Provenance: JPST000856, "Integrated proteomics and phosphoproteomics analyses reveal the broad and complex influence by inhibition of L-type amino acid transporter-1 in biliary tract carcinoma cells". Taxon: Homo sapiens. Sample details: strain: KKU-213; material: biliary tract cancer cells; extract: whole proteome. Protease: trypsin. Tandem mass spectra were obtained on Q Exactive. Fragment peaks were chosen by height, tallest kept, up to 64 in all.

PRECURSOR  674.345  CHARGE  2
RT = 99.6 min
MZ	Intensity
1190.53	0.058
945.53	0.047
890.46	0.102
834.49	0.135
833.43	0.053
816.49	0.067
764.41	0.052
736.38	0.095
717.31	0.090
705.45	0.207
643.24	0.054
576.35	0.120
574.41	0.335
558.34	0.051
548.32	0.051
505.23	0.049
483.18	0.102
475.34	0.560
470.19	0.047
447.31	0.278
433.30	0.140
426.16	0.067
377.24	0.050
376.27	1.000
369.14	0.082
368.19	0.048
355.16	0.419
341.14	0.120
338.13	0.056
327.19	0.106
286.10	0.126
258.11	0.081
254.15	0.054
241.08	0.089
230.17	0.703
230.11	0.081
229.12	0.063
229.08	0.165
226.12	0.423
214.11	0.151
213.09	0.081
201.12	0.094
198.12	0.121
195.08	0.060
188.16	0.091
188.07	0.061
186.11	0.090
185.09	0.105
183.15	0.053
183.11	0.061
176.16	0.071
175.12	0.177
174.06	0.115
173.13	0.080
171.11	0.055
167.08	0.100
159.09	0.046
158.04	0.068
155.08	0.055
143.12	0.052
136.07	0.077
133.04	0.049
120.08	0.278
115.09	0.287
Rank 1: [+42.0106]-MDPQEMVVK[+229.1629]
Assignment confidence: almost certain
Formula: C55[13C]4H99N12[15N]O18S2
Backbone bonds with an ion: 6 of 8
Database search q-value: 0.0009
From protein: Cysteine-rich tail protein 1 (CYSRT1, A8MQ03)
Organism: Homo sapiens
Measured neutral mass: 1346.675 Da
Residues the ladder does not order: D2-Q4
Identified fragments: 174.06 (b1) | 230.17 (cleaved tag) | 341.14 (int(DPQ)) | 355.16 (int(PQE)) | 376.27 (y1) | 470.19 (int(DPQE)) | 475.34 (y2) | 574.41 (y3) | 643.24 (b5) | 705.45 (y4) | 816.49 (y5-H2O) | 834.49 (y5) | 945.53 (y6-NH3)